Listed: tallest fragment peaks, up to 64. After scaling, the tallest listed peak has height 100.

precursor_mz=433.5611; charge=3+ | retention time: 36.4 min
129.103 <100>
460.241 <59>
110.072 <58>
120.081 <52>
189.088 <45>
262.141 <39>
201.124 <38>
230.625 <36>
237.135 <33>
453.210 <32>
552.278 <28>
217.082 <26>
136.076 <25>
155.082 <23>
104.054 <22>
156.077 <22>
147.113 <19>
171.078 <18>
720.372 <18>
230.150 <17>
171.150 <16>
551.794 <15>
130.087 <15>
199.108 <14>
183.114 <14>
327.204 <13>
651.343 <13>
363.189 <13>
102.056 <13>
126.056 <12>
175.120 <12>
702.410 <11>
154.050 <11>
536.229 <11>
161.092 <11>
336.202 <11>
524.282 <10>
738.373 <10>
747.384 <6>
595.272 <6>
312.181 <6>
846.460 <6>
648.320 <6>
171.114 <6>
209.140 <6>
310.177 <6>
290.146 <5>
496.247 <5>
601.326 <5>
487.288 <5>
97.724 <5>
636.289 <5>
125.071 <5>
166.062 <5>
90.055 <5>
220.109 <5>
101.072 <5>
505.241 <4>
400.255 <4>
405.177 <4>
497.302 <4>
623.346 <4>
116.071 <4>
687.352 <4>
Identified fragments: [(262.14, "y2 +KD"), (363.19, "y3 +T"), (460.24, "y4 +P"), (230.63, "y4++"), (648.32, "y6 +ST"), (747.38, "y7 +V"), (846.46, "y8 +V"), (217.08, "b2 +SE"), (453.21, "b4 +VH"), (552.28, "b5 +V"), (651.34, "b6 +V"), (738.37, "b7 +S"), (720.37, "b7-H2O"), (189.09, "a2"), (524.28, "a5"), (327.20, "int. PTK"), (336.20, "int. VHV"), (102.06, "E immonium"), (110.07, "H immonium")]
Match: SEVHVVSTPTKD
Estimated confidence: firm, 99%
PTMs: none
Molecular formula: C55H91N15O21
Monoisotopic mass: 1297.6514 Da
Matched intensity: 41%
Bond coverage: 8 of 11
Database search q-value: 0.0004
Source protein: Vitellogenin (NEMVEDRAFT_v1g205229, A7S177)
Observed mass: 1297.661 Da
Termini: one end was not made by the enzyme
Order not fixed by the main ion series: S1-E2, V3-H4, K11-D12

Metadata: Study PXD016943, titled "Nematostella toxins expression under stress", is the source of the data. Sample organism: Nematostella vectensis. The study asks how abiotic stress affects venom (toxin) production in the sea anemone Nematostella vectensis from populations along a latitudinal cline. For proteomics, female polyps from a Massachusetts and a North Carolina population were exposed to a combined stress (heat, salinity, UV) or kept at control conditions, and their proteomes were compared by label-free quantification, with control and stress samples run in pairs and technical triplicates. Protease used: trypsin. Fragmentation was carried out by HCD, with Q Exactive as the instrument.